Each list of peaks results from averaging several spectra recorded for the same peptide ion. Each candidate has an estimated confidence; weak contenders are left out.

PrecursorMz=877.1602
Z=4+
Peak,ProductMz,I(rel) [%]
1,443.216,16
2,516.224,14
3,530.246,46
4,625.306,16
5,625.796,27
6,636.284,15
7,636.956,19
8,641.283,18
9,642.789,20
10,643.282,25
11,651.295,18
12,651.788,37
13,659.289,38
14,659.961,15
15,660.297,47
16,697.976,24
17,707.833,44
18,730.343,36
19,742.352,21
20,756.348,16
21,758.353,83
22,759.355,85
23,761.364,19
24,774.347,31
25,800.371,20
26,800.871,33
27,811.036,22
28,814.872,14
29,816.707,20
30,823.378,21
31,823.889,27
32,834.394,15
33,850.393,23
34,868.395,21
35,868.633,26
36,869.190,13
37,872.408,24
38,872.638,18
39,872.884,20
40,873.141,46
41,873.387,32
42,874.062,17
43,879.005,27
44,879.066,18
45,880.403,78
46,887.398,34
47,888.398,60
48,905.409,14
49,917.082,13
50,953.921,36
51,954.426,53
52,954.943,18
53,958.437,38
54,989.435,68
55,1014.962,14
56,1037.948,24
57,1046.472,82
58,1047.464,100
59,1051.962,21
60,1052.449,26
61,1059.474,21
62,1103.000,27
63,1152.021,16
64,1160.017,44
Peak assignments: 759.355: y13++, 758.353: b8, 1046.472: y18++, 880.403: y15++, 989.435: y17++, 954.426: y16++ iso1, 530.246: b6, 873.141: prec-NH3++++ iso1, 1160.017: y20++, 958.437: b10, 659.289: b7, 953.921: y16++, 730.343: y6, 887.398: b9, 873.387: prec-NH3++++ iso2, 823.889: y14++ iso1, 1103.000: y19++, 697.976: y18+++, 1037.948: y18-NH3++, 1059.474: b11, 823.378: y14++, 872.884: prec-NH3++++, 641.283: b7-H2O, 954.943: y16++ iso2, 872.638: prec-H2O++++, 443.216: b5, 625.306: y10++, 659.961: y17+++, 636.284: y16+++, 814.872: y14-NH3++
Peptide candidates:
  LSGGQSEVEATQNLNAM(+15.99)NQGPNPWHVSFSYAR	very strong
Mods: oxidation on M17
Theoretical neutral mass: 3504.6117 Da
Bond coverage: 17 of 31
Residues whose order the peaks leave open: L1-Q5, G20-N22, P23-V26, S27-R32

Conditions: The sample is from Zea mays. The data were collected using CID fragmentation.